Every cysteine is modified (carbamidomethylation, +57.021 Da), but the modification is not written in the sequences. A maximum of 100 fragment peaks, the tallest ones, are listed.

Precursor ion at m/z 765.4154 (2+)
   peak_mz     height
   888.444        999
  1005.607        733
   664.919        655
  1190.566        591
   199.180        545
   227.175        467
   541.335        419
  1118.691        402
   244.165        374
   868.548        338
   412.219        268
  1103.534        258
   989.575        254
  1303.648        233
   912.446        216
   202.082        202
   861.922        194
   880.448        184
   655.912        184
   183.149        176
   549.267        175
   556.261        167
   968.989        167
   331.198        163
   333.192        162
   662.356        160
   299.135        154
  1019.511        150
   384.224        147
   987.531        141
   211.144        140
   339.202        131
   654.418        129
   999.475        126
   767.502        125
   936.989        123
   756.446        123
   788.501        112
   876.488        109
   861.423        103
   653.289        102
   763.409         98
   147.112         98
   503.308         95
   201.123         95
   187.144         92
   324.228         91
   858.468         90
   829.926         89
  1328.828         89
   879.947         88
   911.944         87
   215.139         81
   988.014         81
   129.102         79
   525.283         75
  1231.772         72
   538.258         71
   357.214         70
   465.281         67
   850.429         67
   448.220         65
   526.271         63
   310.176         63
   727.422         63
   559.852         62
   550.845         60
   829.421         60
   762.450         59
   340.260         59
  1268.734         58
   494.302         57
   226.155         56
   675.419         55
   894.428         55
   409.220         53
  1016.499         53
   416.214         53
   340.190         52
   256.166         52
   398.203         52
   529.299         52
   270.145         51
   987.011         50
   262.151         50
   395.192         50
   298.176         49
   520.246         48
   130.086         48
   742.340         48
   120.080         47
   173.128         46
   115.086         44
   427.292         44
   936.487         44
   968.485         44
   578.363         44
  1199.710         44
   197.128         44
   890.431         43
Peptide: LLISSQPEITDWK (99%)
Chemical formula: C70H112N16O22 | Calculated monoisotopic mass: 1528.8137 Da | Mass error: +1.7 ppm | Bonds covered: 10 of 12 | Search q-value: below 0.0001 | Source protein: Protein SLOW GREEN 1, chloroplastic (KIW84_072198, A0A9D4ZX40) | Location: 170-182 | Species: Pisum sativum | Neutral mass: 1528.816 Da
Annotation:
129.102 y1-18
130.086 y1-17
147.112 y1
199.180 a2
227.175 b2
333.192 y2
340.260 b3
416.214 internal ISSQ
427.292 b4
448.220 y3
549.267 y4
556.261 internal PEITD
662.356 y5
742.340 internal PEITDW
888.444 y7
999.475 y8-17
1016.499 y8
1103.534 y9
1190.566 y10
1303.648 y11
Looks chimeric with: SNPIIHTLLPLSPK, 2+, precursor 765.46. Ions: b2 202.082, y2 244.165, b3 299.135, y3 331.198, b4 412.219, y5 541.335, y6 654.418, b7 763.409, y7 767.502, y8 868.548, b8 876.488, b9 989.575, y9 1005.607, y10 1118.691, b11 1199.710, y11 1231.772, y12 1328.828

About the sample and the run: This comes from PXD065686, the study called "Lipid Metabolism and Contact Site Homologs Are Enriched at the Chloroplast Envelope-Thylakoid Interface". In terms of species, the sample is from Lathyrus oleraceus. The sample: material: chloroplast membrane fraction; extract: sucrose gradient membrane fraction, in-gel tryptic digest. Protease: trypsin. The data come from Orbitrap Eclipse.